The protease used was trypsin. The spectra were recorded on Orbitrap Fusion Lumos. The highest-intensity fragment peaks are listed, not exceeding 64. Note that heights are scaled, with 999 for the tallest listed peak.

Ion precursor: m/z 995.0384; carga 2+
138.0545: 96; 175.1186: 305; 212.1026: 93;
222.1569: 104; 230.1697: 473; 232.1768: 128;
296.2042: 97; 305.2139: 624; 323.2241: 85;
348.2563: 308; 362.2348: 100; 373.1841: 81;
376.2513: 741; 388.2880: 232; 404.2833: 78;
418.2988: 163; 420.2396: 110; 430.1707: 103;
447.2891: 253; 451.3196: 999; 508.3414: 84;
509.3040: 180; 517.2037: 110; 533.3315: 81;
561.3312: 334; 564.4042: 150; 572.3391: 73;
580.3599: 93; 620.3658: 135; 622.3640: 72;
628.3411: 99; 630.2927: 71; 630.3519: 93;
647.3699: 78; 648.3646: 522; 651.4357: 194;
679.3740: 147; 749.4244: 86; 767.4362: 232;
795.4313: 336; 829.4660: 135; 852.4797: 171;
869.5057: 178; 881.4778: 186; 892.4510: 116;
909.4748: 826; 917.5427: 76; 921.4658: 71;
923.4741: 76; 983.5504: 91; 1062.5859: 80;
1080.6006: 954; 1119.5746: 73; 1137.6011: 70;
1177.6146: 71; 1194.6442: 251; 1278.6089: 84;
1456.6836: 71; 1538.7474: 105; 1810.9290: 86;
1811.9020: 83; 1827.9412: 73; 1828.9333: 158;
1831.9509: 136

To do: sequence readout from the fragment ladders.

The uncharged mass of the precursor at m/z 995.0384 (2+) is 1988.062 Da.

y ions: C-terminus first, starting mass water plus a proton (19.018):
y1 451.3196: +432.3018 = K(+304.21)
y2 564.4042: +113.0846 = L/I
y3 651.4357: +87.0315 = S
y 869.5057: +218.0700 = maybe A + M(+15.99), or M + S; order not shown
y 983.5504: +114.0447 = N
y 1080.6006: +97.0502 = P
y 1194.6442: +114.0436 = N
From the final y ion to the whole peptide (MH+): 794.43 = a stretch of undetermined residues

b series, N-terminal end first, starting from the mass of a proton (1.007):
b1 376.2513: +375.2440 = A with the terminal +304.21
b2 447.2891: +71.0378 = A
b3 561.3312: +114.0421 = N
b4 648.3646: +87.0334 = S
b5 795.4313: +147.0667 = F
b6 909.4748: +114.0435 = N
b 1538.7474: +629.2726 = a stretch of undetermined residues
The last b ion falls 432.31 short of MH+ minus water, which corresponds to K(+304.21)

That gives (tmtpro)-AANSFNPN<gap 218.0700>SLK(tmtpro); these steps do not settle the rest. L is written for L/I.

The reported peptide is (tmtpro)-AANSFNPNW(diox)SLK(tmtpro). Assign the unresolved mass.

- W(diox): calculated 218.069, observed 218.0700
Calculated mass 1988.061 Da; observed 1988.062 Da.

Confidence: 90%
Peak identities: y1 451.3196, y6 1080.6006, b6 909.4748, b1 376.2513, tag ion 305.2139, b4 648.3646, b5 795.4313, b3 561.3312, a1 348.2563, b2 447.2891, y7 1194.6442, a5 767.4362, y3 651.4357, a6 881.4778, y4 869.5057, y4-NH3 852.4797, y2 564.4042, a4 620.3658, b6-NH3 892.4510, internal-PNW(diox)S 517.2037, b11 1538.7474, internal-PNW(diox) 430.1707, b4-H2O 630.3519, internal-NP 212.1026, y5 983.5504, a3 533.3315, y6-H2O 1062.5859, y7-NH3 1177.6146, internal-PNW(diox)SL 630.2927